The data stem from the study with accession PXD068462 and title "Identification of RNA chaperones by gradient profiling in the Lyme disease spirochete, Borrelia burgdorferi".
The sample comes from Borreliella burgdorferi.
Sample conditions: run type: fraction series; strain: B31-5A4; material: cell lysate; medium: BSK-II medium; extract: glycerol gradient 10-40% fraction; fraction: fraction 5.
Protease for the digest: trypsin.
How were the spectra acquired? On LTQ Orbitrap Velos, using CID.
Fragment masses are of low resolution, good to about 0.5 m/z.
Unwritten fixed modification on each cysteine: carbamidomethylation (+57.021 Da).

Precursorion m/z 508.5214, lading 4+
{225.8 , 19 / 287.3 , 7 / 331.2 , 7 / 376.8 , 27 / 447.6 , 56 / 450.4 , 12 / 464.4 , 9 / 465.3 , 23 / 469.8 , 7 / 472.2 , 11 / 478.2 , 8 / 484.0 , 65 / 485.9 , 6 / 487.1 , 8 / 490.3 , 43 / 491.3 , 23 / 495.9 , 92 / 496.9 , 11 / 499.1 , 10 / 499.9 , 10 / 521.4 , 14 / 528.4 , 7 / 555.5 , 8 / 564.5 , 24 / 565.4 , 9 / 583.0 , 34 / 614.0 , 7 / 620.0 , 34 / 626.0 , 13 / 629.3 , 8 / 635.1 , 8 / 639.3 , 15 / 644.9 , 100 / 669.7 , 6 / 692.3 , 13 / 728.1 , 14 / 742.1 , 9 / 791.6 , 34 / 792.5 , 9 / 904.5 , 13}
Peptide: VGEYKDIVHPISQDFRK (prob. 99%)
Precursor error: -1.0 ppm
Share of listed intensity explained: 62%
From protein: Putative septation protein SpoVG (spoVG, O51726)
Peaks accounted for:
  644.9 y16(3+)
  495.9 y8(2+)
  447.6 y11(3+) or y7(2+)
  583.0 y14(3+)
  791.6 b14(2+)
  376.8 y9(3+)
  564.5 y9(2+)
  225.8 y3(2+)
  728.1 y12(2+)
  521.4 b9(2+)
  692.3 b6
  904.5 b8
  626.0 y15(3+) or b11(2+)
  450.4 y3
  629.3 b16(3+)
  555.5 y9-H2O(2+)
  528.4 y13(3+)
  614.0 y10(2+)
  331.2 y8(3+)
  485.9 y12(3+)
  669.7 b12(2+)